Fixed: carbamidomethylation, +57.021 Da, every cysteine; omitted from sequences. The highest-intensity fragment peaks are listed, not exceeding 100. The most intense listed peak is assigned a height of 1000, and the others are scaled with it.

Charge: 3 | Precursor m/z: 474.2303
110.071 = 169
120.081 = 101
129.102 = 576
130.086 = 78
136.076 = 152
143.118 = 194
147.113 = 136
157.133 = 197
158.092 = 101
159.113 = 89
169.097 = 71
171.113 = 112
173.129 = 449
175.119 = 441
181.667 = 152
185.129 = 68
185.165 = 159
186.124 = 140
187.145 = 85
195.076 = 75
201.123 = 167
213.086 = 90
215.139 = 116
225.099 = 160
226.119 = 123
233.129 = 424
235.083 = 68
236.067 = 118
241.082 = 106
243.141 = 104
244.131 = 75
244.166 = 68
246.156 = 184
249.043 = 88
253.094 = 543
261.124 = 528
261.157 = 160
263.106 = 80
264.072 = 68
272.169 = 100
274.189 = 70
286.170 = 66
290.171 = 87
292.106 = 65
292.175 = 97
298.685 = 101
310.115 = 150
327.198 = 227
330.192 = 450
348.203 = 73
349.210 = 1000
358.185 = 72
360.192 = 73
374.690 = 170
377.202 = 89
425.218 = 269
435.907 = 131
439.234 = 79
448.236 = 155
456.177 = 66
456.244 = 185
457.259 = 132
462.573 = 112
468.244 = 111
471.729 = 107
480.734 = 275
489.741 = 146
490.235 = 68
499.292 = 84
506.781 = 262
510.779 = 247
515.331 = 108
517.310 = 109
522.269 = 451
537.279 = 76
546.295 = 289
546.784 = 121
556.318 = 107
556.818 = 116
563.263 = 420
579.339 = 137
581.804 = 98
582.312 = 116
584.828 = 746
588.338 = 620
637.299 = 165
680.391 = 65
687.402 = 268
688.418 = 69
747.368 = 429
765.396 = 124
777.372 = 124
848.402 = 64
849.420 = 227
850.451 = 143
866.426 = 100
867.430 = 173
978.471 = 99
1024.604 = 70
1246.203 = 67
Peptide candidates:
1) EEALETGKDAMAR (very high)
Formula: C57H97N17O23S; Monoisotopic mass: 1419.6664 Da; Matched intensity: 17%; Backbone bonds with an ion: 9 of 12; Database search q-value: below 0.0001; Protein match: Bifunctional (p)ppGpp synthase/hydrolase RelA (relA, P9WHG9); Location: 494-506; Measured neutral mass: 1419.669 Da; Stretches of unproven order: A3-L4, G7-K8
Labelled peaks:
175.119	y(1)
246.156	y(2)
377.202	y(3)
448.236	y(4)
563.263	y(5)
374.690	y(7)^2
849.420	y(8)
425.218	y(8)^2
978.471	y(9)
489.741	y(9)^2
581.804	y(11)^2
158.092	y(1)-NH3
480.734	y(9)-H2O^2
537.279	y(10)-H2O^2
241.082	b(2)-H2O
582.312	y(11)^2+i

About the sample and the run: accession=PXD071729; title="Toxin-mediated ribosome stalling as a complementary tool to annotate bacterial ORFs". organism=Mycobacterium tuberculosis H37Rv. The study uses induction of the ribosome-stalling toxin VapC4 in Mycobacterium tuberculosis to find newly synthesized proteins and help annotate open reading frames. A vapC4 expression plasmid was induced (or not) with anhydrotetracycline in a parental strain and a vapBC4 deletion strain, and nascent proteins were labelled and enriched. Digestion protease: trypsin. Mass spectrometer used: Orbitrap Eclipse.